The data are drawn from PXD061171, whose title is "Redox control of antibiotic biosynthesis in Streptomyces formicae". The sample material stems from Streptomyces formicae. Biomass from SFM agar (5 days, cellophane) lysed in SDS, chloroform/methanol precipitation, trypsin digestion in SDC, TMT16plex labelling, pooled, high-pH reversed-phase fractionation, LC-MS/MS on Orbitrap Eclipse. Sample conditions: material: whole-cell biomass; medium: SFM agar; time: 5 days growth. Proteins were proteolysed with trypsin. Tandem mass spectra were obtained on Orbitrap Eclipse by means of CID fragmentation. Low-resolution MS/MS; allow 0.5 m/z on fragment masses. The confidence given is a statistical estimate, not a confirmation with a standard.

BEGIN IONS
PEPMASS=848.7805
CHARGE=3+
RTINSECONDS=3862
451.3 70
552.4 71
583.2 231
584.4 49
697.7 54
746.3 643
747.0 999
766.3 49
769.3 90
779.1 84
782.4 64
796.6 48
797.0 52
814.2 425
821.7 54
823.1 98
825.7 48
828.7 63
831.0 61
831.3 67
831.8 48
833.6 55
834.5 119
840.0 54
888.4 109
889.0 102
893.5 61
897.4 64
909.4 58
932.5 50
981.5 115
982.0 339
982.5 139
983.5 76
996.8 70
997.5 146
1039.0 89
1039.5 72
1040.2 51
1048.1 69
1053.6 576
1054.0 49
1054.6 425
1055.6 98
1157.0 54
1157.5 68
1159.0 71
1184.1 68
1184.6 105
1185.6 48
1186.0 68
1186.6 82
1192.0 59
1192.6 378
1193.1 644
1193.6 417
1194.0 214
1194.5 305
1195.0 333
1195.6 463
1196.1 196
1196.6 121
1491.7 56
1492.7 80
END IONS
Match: (tmtpro)-YDGEGRPPVTDGPFAETK(tmtpro) (confidence 0.99)
Modifications: a TMTpro tag on the N-terminus and a TMTpro tag on K18 | Monoisotopic mass: 2543.3153 Da | Share of listed intensity explained: 26% | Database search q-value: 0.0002 | Order not shown by the fragments: Y1-D2, G3-E4, G5-R6, P7-D11, G12-A15
Interpreted peaks:
451.3,y1
552.4,y2
583.2,b2
584.4,b2 M+1
746.3,b11++
769.3,b4
889.0,y14++
932.5,b15++
982.0,y16++
982.5,b6
983.5,b6 M+1
997.5,b16++
1053.6,y7
1491.7,b11